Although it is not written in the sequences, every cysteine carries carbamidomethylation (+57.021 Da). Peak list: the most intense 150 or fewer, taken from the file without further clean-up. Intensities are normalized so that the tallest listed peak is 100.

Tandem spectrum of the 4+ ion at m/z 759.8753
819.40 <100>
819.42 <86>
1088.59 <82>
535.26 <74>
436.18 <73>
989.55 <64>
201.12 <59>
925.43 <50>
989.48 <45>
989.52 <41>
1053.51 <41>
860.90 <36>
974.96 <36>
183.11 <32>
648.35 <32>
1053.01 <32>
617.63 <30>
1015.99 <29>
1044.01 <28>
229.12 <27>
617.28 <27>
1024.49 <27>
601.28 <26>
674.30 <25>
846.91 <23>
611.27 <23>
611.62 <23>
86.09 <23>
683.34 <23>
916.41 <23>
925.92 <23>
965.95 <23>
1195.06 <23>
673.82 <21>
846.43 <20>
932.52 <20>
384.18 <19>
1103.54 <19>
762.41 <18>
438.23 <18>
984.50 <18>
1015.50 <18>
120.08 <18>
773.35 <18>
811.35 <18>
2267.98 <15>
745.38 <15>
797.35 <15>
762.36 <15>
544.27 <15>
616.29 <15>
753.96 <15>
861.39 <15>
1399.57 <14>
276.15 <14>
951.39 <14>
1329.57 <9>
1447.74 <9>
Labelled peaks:
y3	436.18
y4	535.26
y5	648.35
y7	819.40
y9	989.52
y10	1088.59
b2	229.12
b15++	860.90
b16++	925.43
b16+++	617.28
b17++	974.96
b18++	1024.49
b18+++	683.34
b19++	1053.01
b22++	1195.06
b16-H2O++	916.41
b17-H2O++	965.95
b18-H2O++	1015.50
b18-NH3++	1015.99
b19-H2O++	1044.01
a2	201.12
imm. L/I	86.09
b16++ iso1	925.92
b19++ iso1	1053.51
Leading candidate: EVFQDLNHHGVYHSGEVVGLGNLVCEK (probable)
Intensity explained: 55% | Backbone bonds with an ion: 10 of 26 | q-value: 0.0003 | Source protein: Uncharacterized protein YbeL (ybeL, P0AAU1) | Position in protein: 103-129 | Species: Escherichia coli | Neutral mass: 3035.472 Da

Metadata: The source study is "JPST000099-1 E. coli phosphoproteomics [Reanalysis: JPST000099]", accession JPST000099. Taxon: Escherichia coli. Recorded for this sample: extract: phosphopeptide enrichment. The digest was prepared with trypsin. The peptides were measured on TripleTOF 5600.